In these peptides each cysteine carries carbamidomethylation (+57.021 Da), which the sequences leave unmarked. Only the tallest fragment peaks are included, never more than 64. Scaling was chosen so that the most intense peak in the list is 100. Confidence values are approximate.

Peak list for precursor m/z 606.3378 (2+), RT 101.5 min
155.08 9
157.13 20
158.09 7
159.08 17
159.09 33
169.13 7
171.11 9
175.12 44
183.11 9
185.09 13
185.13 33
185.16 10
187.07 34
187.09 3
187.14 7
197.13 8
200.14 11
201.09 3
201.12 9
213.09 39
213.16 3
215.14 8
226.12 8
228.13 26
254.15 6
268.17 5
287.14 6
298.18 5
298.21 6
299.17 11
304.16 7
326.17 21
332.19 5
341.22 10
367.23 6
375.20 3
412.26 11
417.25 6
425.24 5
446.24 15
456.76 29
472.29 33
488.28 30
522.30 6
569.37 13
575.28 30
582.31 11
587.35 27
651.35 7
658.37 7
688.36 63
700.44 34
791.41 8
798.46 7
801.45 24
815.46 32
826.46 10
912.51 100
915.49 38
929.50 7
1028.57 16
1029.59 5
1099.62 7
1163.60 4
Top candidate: GEIPDLVALER
Confidence in the match: 0.99
Modifications: none
Error: +4.4 ppm
Share of listed intensity explained: 38%
Backbone bonds with an ion: 9 of 10
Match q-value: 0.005
Source protein: Large ribosomal subunit protein bL25 (rplY, Q5LV90)
Measured neutral mass: 1210.661 Da
Ions assigned: [(912.51, "y8"), (175.12, "y1"), (700.44, "y6"), (187.07, "b2"), (815.46, "y7"), (488.28, "y4"), (456.76, "y8(2+)"), (587.35, "y5"), (326.17, "internal IPD"), (159.08, "a2"), (304.16, "y2"), (158.09, "y1-NH3"), (417.25, "y3"), (287.14, "y2-NH3"), (425.24, "internal PDLV")]

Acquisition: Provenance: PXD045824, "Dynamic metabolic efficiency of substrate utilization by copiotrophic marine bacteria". Species listed for the study: Alteromonas macleodii and Ruegeria pomeroyi DSS-3. Conditions of this sample: strain: DSS-3; material: cells; medium: acetate. Digestion of the proteins employed trypsin. These spectra were measured on Orbitrap Fusion.